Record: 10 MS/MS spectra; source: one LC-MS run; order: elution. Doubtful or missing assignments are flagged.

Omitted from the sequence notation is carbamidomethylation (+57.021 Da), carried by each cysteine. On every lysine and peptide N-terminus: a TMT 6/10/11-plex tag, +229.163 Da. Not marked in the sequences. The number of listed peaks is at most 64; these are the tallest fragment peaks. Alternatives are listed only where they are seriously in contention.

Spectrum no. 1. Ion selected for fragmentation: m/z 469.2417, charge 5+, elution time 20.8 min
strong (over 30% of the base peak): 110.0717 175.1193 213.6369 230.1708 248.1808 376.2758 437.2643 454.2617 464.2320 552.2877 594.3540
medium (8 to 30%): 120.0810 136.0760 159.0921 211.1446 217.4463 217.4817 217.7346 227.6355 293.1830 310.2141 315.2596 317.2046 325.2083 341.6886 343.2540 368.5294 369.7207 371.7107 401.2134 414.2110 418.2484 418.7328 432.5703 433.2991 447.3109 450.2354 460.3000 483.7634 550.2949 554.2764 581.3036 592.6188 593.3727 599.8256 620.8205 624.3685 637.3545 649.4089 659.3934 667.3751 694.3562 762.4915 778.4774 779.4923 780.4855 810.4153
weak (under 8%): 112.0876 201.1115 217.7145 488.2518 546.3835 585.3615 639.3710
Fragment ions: 175.1193 y1 +R, 401.2134 y3 +PE, 201.1115 y3++, 488.2518 y4 +S, 810.4153 y8, 483.7634 y9++ +R, 552.2877 y10++ +H, 368.5294 y10+++, 620.8205 y11++ +H, 414.2110 y11+++, 694.3562 y12++ +F, 554.2764 y14+++ +SW, 592.6188 y15+++ +N(deam), 317.2046 b1 +S, 454.2617 b2 +H, 227.6355 b2++, 341.6886 b4++ +LN(deam), 110.0717 immonium H, 112.0876 immonium R-NH3, 120.0810 immonium F, 159.0921 immonium W, 230.1708 whole tag
Match: SHLN(deam)SWFHHRPPGASPER
Confidence: 95%
Runners-up: nothing close

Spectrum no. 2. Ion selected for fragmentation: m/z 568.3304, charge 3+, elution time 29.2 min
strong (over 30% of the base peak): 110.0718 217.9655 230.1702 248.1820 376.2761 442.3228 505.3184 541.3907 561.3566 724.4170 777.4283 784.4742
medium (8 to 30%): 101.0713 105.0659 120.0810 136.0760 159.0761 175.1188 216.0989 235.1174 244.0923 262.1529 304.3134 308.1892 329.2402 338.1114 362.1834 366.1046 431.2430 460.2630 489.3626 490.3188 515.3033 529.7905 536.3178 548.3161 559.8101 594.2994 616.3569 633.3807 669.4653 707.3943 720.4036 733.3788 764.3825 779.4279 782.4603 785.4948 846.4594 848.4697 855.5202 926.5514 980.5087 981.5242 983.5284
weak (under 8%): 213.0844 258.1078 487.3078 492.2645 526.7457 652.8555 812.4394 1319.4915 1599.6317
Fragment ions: 376.2761 y1 +K, 505.3184 y2 +E, 633.3807 y3 +Q, 720.4036 y4 +S, 777.4283 y5 +G, 848.4697 y6 +A, 460.2630 y7++ +A, 329.2402 b1 +V, 442.3228 b2 +L, 541.3907 b3 +V, 784.4742 b5 +QN(deam), 855.5202 b6 +A, 926.5514 b7 +A, 487.3078 y2-H2O, 616.3569 y3-NH3, 308.1892 y3-H2O++, 216.0989 AGS internal, 258.1078 N(deam)AA internal, 101.0713 immonium Q, 230.1702 whole tag
Match: VLVQN(deam)AAGSQEK
Confidence: 85%
Runners-up: VLVQ(deam)NAAGSQEK (prob. 10%)

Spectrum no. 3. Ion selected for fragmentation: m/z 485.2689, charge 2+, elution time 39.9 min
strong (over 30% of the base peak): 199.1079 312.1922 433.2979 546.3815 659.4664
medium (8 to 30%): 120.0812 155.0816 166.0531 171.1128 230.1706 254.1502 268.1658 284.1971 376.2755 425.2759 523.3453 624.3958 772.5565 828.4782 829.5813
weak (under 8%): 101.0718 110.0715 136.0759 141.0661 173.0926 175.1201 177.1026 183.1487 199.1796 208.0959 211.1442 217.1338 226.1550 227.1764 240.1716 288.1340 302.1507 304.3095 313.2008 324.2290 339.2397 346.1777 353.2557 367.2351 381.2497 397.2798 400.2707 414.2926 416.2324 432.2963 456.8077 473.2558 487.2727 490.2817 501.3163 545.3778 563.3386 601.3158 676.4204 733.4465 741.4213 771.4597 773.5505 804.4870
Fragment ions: 166.0531 y1 +M(ox), 400.2707 b2 +IG, 563.3386 b3 +Y, 676.4204 b4 +L, 733.4465 b5 +G, 804.4870 b6 +A, 173.0926 y2-CH4SO, 136.0759 immonium Y, 230.1706 whole tag
Match: IGYLGAM(ox)
Confidence: 55%
Runners-up: something else (prob. 45%)

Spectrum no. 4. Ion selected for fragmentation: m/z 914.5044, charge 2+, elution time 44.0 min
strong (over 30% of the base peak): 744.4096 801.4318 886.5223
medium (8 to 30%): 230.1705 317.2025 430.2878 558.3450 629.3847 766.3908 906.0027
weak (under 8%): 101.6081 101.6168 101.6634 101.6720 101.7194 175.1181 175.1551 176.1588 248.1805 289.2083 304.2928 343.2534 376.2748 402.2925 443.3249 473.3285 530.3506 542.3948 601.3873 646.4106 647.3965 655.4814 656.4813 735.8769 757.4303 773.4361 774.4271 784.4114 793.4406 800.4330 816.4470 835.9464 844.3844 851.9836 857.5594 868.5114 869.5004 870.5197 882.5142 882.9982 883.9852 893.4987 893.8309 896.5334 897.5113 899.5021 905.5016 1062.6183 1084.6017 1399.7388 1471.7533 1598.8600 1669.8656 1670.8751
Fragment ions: 376.2748 y1 +K, 793.4406 y5, 1062.6183 y8 +GLV, 317.2025 b1 +S, 430.2878 b2 +I, 558.3450 b3 +Q, 629.3847 b4 +A, 766.3908 b5 +D(na), 289.2083 a1, 402.2925 a2, 530.3506 a3, 601.3873 a4, 905.5016 precursor-H2O++, 230.1705 whole tag, 906.0027 precursor-H2O++ isotope
Match: SIQADGLVWGSSK and a sodium ion in place of a proton (+21.982 Da), position not fixed by the fragments
Confidence: 90%
Runners-up: nothing close

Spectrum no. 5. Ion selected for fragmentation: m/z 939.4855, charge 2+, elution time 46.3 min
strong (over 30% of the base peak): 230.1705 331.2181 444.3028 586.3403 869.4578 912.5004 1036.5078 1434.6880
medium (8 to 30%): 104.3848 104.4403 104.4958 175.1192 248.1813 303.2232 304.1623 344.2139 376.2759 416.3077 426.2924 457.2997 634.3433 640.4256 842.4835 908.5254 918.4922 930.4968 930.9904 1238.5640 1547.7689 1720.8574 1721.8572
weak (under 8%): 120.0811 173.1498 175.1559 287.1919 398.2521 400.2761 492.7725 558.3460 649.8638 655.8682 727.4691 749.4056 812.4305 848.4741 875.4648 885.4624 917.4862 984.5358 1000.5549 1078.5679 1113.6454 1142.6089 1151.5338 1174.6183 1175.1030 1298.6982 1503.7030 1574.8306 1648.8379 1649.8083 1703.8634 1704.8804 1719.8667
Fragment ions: 175.1192 y1 +R, 304.1623 y2 +E, 1036.5078 y9, 1151.5338 y10 +D, 1238.5640 y11 +S, 1434.6880 y13 +PV, 1547.7689 y14 +L, 331.2181 b1 +T, 444.3028 b2 +L, 640.4256 b4 +PV, 842.4835 b6 +SD, 1000.5549 b8 +SA, 1113.6454 b9 +L, 1574.8306 b13, 1703.8634 b14 +E, 426.2924 b2-H2O, 303.2232 a1, 416.3077 a2, 930.4968 precursor-H2O++, 930.9904 precursor-NH3++, 120.0811 immonium F, 230.1705 whole tag, 1704.8804 b14 isotope
Match: TLPVSDSALNAFEER
Confidence: 90%
Runners-up: nothing close

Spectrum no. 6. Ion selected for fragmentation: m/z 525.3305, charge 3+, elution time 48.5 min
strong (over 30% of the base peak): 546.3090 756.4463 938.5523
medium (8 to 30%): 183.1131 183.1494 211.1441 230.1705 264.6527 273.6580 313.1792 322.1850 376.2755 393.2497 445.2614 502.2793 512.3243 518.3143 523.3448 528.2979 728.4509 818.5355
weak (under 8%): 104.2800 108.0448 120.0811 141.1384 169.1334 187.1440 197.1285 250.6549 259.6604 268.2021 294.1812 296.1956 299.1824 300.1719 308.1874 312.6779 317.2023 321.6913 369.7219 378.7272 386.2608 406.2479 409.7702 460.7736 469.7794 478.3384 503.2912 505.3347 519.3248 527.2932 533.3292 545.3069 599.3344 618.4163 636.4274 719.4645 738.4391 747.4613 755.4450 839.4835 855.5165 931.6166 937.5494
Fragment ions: 376.2755 y1 +K, 523.3448 y2 +F, 636.4274 y3 +L, 719.4645 y4 +T(-h2o), 818.5355 y5 +V, 409.7702 y5++, 931.6166 y6 +L, 317.2023 b1 +S, 445.2614 b2 +Q, 546.3090 b3 +T, 756.4463 b5 +PL, 855.5165 b6 +V, 938.5523 b7 +T(-h2o), 505.3347 y2-H2O, 618.4163 y3-H2O, 528.2979 b3-H2O, 738.4391 b5-H2O, 518.3143 a3, 728.4509 a5, 519.3248 precursor-H2O+++, 169.1334 T(-h2o)L-CO internal, 183.1131 VT(-h2o) internal, 183.1494 PL-CO internal, 197.1285 T(-h2o)L internal, 211.1441 PL internal, 296.1956 LVT(-h2o) internal, 393.2497 PLVT(-h2o) internal, 120.0811 immonium F, 230.1705 whole tag
Match: SQTPLVT(-h2o)LFK
Confidence: 90%
Runners-up: nothing close

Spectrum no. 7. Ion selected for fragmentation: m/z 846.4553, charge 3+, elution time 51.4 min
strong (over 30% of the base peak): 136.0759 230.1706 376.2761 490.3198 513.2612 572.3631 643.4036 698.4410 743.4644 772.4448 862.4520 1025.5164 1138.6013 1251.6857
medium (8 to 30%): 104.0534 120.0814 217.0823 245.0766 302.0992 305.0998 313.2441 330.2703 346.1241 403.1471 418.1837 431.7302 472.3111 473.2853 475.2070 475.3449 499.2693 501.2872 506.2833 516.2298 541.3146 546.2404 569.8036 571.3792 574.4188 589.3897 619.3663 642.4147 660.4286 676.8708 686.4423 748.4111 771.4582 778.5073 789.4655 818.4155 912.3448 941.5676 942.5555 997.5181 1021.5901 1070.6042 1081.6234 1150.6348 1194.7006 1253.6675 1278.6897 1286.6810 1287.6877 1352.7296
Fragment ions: 376.2761 y1 +K, 490.3198 y2 +N, 589.3897 y3 +V, 660.4286 y4 +A, 789.4655 y5 +E, 1286.6810 y10, 506.2833 b2 +EF, 619.3663 b3 +L, 748.4111 b4 +E, 862.4520 b5 +N, 1025.5164 b6 +Y, 1138.6013 b7 +L, 1251.6857 b8 +L, 1352.7296 b9 +T, 472.3111 y2-H2O, 571.3792 y3-H2O, 572.3631 y3-NH3, 642.4147 y4-H2O, 643.4036 y4-NH3, 771.4582 y5-H2O, 772.4448 y5-NH3, 941.5676 y7-H2O, 942.5555 y7-NH3, 1070.6042 y8-H2O, 997.5181 a6, 120.0814 immonium F, 136.0759 immonium Y, 230.1706 whole tag, 1287.6877 y10 isotope
Match: EFLENYLLTD(-h2o)EGLEAVNK
Confidence: 35%
Runners-up: EFLENYLLTDE(-h2o)GLEAVNK (prob. 30%); EFLENYLLTDEGLE(-h2o)AVNK (prob. 15%); something else (prob. 20%)

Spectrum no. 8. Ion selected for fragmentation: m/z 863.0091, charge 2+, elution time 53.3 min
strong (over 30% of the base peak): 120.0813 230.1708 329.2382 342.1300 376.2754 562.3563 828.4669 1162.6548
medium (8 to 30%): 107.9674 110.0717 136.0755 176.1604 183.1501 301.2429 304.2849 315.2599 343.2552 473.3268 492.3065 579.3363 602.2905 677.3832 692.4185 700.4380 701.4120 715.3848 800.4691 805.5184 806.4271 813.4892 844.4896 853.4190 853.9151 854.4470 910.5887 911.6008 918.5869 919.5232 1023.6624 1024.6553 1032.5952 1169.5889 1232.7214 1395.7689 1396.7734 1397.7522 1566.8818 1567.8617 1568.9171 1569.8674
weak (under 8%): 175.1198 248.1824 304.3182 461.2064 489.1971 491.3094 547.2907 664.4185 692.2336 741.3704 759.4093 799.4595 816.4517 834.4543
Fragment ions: 376.2754 y1 +K, 562.3563 y2 +W, 677.3832 y3 +D, 806.4271 y4 +E, 919.5232 y5 +L, 1032.5952 y6 +L, 1232.7214 y8 +SL, 1395.7689 y9 +Y, 329.2382 b1 +V, 492.3065 b2 +Y, 579.3363 b3 +S, 692.4185 b4 +L, 918.5869 b6 +LL, 1162.6548 b8 +ED, 301.2429 a1, 136.0755 immonium Y, 230.1708 whole tag, 1396.7734 y9 isotope
Match: VYSLLLEDWK selected as M+1
Confidence: 99%
Runners-up: nothing close

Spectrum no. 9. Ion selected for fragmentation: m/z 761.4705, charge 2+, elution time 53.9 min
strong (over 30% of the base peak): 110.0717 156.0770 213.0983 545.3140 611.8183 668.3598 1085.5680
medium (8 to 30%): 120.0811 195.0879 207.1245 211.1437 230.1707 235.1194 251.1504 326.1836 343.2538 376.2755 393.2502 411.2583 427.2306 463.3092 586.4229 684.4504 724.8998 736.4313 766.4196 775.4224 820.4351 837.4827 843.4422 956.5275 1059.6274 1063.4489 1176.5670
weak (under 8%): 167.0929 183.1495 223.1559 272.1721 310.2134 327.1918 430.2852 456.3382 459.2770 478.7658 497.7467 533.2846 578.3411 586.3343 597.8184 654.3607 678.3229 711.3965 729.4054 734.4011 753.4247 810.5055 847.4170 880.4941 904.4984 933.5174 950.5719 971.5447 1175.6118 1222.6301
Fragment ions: 376.2755 y1 +K, 463.3092 y2 +S, 343.2538 b1 +L, 456.3382 b2 +I, 684.4504 b4 +LD, 1059.6274 b7 +FLN(deam), 120.0811 immonium F, 230.1707 whole tag
Match: LILDFLN(deam)SK
Confidence: 75%
Runners-up: something else (prob. 25%)

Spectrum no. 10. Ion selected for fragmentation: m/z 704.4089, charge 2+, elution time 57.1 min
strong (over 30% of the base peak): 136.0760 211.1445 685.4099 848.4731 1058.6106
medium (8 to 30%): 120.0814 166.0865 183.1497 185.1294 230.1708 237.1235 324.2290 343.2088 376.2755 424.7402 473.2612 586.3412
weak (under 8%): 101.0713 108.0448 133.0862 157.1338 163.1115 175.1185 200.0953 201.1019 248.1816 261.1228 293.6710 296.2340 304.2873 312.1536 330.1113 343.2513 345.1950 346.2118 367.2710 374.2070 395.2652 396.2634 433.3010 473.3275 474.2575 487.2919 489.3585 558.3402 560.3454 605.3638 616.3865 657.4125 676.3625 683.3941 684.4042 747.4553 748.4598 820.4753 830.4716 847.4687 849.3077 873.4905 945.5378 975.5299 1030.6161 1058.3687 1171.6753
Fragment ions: 166.0865 y1 +F, 237.1235 y2 +A, 560.3454 y5 +PLL, 345.1950 b1 +D, 473.2612 b2 +Q, 586.3412 b3 +L, 685.4099 b4 +V, 848.4731 b5 +Y, 1058.6106 b7 +PL, 558.3402 a3, 657.4125 a4, 820.4753 a5, 1030.6161 a7, 157.1338 LA-CO internal, 183.1497 PL-CO internal, 185.1294 LA internal, 211.1445 PL internal, 261.1228 YP internal, 324.2290 PLL internal, 374.2070 YPL internal, 395.2652 PLLA internal, 487.2919 YPLL internal, 101.0713 immonium Q, 120.0814 immonium F, 136.0760 immonium Y, 230.1708 whole tag
Match: DQLVYPLLAF
Confidence: 99%
Runners-up: nothing close

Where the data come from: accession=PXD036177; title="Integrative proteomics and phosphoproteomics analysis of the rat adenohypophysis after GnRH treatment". The analysed material came from Rattus norvegicus. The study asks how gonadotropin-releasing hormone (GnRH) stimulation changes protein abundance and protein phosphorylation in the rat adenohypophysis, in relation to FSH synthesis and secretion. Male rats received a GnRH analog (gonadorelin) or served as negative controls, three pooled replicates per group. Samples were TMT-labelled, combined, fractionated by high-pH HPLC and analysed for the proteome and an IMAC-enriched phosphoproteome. Sample details: material: adenohypophysis; multiplexed conditions: negative control and GnRH (gonadorelin) treated. Protease used: trypsin. For these measurements the instrument was Q Exactive HF and fragmentation was done by HCD.